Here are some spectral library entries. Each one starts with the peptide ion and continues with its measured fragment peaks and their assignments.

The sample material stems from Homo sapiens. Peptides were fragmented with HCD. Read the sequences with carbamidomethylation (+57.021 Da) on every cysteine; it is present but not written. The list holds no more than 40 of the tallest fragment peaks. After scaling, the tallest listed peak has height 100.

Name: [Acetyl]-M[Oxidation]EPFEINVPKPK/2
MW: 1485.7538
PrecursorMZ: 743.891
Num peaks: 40
120.082 13 imm(F)
129.103 15 y1-H2O
190.055 100 b1
217.135 18 int PF-CO
226.157 33 y2-H2O
244.168 56 y2
245.131 16 int PF
255.099 19 b2-CH4SO
277.120 14 int FE
284.012 12
295.014 18
305.993 29
313.027 7
319.098 16 b2
346.178 8
374.174 35 int EPF
469.316 74 y4
485.207 9
487.259 7 int PFEI
496.997 8
503.218 7 int EPFE
507.974 8
509.995 8
568.385 15 y5
584.844 68 y10++
601.302 10 int PFEIN
640.362 19 y11-H2O++
649.368 7 y11++
682.431 36 y6
692.260 9 b5
700.368 17 int PFEINV
711.890 13 p-CH4SO++
795.513 34 y7
924.559 28 y8
1018.464 10 b8
1071.621 16 y9
1072.637 11
1168.683 51 y10
1280.716 7
1297.726 16 y11
Confidence in the match: near certain, 99%

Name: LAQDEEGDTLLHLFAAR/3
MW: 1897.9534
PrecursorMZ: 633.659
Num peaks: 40
110.072 12 imm(H)
157.133 56 a2
175.119 16 y1
183.076 9
185.128 40 b2
200.103 17 int AQ
217.081 9 int DT
227.066 13 int DE-H2O
241.081 10
244.093 21 int QD
245.076 13 int DE
246.156 11 y2
313.186 14 b3
315.129 10 int AQD
317.193 23 y3
356.109 16
357.706 27 y6++
414.247 16 y7++
464.261 58 y4
521.313 33 y9++
566.281 70
577.345 64 y5
578.830 12 y10++
607.338 85 y11++
662.854 26 y12-H2O++
671.859 42 y12++
714.403 100 y6
727.372 21 y13-H2O++
736.380 40 y13++
793.893 85 y14++
827.487 57 y7
840.404 9
848.917 23 y15-H2O++
849.411 54 y15-NH3++
857.921 20 y15++
893.442 26 y16++
940.569 22 y8
1041.620 24 y9
1213.667 26 y11
1342.717 11 y12
Confidence in the match: near certain, 99%

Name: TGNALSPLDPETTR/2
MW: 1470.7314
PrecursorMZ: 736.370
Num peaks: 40
136.076 4
243.109 3 int GNA
273.120 19 b3
299.135 8
311.172 7
316.162 8 a4
326.142 5 b4-H2O
339.168 7
341.183 3
344.157 38 b4
377.216 4 y3
394.209 6
396.152 14
412.219 25
422.206 7
429.245 9 a5
439.231 10 b5-H2O
440.214 21 b5-NH3
457.242 25 b5
464.217 8
481.242 7
491.226 8
499.254 8 y9-H2O++
508.257 12 y9++
509.239 17
526.265 14 b6-H2O
527.254 14
544.272 15 b6
594.376 7
603.311 93 y5
718.336 11 y6
831.427 3 y7
869.438 7 b9
928.476 100 y8
928.665 3
948.535 3
1015.505 93 y9
1128.591 21 y10
1199.628 3 y11
1200.630 4 y11 isotope
Confidence in the match: very likely, 90%

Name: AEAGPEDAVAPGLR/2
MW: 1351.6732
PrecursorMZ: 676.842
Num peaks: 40
101.072 21
102.055 35 imm(E)
110.072 31
120.081 79
129.102 95
130.087 29
131.082 27
136.076 87
147.113 52
155.082 35 int GP
173.092 56 a2
173.128 19
175.119 71 y1
199.108 24 int PE-CO
201.087 79 b2
201.123 33
226.119 19 int AGP
227.103 41 int PE
229.155 28
284.124 29 int GPE
294.180 19
342.129 28 int PED
442.278 100 y4
491.285 19
509.297 37
512.776 54 y10++
513.318 97 y5
606.801 21
612.383 76 y6
640.337 24
652.353 17
658.347 27
683.422 72 y7
702.267 56
798.448 87 y8
913.362 26
927.491 34 y9
1024.545 60 y10
1081.568 49 y11
1152.603 35 y12
Confidence in the match: near certain, 99%